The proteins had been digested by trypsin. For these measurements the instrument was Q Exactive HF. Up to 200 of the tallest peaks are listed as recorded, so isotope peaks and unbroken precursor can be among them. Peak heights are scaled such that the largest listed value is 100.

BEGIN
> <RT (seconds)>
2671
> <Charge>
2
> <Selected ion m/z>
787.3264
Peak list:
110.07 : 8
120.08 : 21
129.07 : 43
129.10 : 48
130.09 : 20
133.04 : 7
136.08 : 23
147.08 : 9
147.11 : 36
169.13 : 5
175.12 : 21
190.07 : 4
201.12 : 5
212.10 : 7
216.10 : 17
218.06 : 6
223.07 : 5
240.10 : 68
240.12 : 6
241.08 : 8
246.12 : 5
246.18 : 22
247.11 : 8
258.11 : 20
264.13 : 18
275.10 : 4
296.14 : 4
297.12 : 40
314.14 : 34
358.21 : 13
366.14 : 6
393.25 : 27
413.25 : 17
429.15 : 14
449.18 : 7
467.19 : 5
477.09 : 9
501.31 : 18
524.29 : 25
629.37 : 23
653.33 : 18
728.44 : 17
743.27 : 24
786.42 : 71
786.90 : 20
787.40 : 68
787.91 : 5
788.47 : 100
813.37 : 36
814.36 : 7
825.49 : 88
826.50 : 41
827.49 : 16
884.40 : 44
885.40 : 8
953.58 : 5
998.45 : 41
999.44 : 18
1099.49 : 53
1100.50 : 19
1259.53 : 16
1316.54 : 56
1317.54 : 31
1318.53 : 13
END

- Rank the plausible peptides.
  EQGC(cam)TNAC(cam)EMFVK
Confidence: near certain, 99%

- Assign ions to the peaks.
  147.11: y1, 246.18: y2, 393.25: y3, 524.29: y4, 653.33: y5, 813.37: y6, 884.40: y7, 998.45: y8, 1099.49: y9, 1259.53: y10, 1316.54: y11, 258.11: b2, 129.10: y1-H2O, 130.09: y1-NH3, 240.10: b2-H2O, 241.08: b2-NH3, 297.12: b3-H2O, 743.27: b7-H2O, 190.07: int(GC(cam)-CO), 216.10: int(TN), 218.06: int(GC(cam)), 120.08: Imm-F, 133.04: Imm-C(cam), 814.36: y6 isotope, 885.40: y7 isotope, 999.44: y8 isotope, 1100.50: y9 isotope, 1317.54: y11 isotope

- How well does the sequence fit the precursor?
  A theoretical m/z of 787.3258 puts the error at +0.7 ppm.

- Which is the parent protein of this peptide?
  AAA+ ATPase domain-containing protein (A0A7M7G1Z9), residues 42 to 54; number of other genes with the same peptide: 1.

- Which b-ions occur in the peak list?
  b2.